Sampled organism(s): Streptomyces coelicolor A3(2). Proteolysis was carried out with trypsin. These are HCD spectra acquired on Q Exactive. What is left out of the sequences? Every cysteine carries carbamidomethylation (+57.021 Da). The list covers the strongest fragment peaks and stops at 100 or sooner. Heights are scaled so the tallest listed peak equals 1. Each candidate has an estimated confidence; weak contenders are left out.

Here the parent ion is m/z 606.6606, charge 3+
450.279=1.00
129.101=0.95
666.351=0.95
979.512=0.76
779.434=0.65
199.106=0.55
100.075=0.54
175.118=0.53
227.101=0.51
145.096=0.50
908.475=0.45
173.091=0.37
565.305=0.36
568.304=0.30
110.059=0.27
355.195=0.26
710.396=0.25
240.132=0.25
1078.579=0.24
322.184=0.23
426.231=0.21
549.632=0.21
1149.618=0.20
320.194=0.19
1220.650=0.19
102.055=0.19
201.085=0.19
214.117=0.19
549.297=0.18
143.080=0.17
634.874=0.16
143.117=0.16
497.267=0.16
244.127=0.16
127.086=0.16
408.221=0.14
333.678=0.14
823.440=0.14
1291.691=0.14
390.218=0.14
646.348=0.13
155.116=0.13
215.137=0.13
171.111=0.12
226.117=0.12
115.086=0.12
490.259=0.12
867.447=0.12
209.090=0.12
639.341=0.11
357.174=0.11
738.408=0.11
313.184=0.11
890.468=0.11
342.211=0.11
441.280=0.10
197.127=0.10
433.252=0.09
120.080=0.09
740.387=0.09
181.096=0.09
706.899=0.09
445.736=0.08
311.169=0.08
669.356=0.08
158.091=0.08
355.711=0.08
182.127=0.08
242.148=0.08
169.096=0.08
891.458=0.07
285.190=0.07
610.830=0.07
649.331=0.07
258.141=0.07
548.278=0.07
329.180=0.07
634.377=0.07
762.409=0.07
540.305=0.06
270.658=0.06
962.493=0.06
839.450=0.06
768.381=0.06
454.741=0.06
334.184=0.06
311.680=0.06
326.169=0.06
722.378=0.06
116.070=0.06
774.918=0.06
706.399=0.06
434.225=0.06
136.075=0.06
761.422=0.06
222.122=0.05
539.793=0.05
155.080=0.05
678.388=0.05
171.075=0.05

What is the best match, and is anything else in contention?
1) ATPEKAAAVAELTDKFR (confident)

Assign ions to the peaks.
102.055  Imm-E
115.086  internal AA-CO
120.080  Imm-F
143.080  internal AA
143.117  internal AV-CO
145.096  a2
155.080  b2-H2O
158.091  y1-NH3
171.111  internal AV
173.091  b2
175.118  y1
181.096  internal TP-H2O
197.127  internal LT-H2O
199.106  internal TP
201.085  internal AE
209.090  internal PE-H2O
214.117  internal AAA
215.137  internal LT
227.101  internal PE
240.132  internal EK-H2O
242.148  a3
244.127  internal DK
258.141  internal EK
311.169  internal EKA-H2O
313.184  internal AAAV
322.184  y2
329.180  internal EKA
333.678  y5(2+)
342.211  internal KAAA
355.195  internal PEK
390.218  y6(2+)
426.231  internal PEKA
433.252  y3-NH3
445.736  y7-H2O(2+)
450.279  y3
454.741  y7(2+)
490.259  y8(2+)
497.267  internal PEKAA
539.793  y9(2+)
548.278  y4-NH3
549.297  y15(3+)
549.632  y15(3+) M+1
565.305  y4
568.304  b12-NH3(2+)
610.830  y11(2+)
646.348  y12(2+)
649.331  y5-NH3
666.351  y5
669.356  b7
710.396  y13(2+)
722.378  b8-H2O
740.387  b8
761.422  y6-H2O
762.409  y6-NH3
774.918  y14(2+)
779.434  y6
823.440  y15(2+)
839.450  b9
890.468  y7-H2O
908.475  y7
962.493  y8-NH3
979.512  y8
1078.579  y9
1149.618  y10
1220.650  y11
1291.691  y12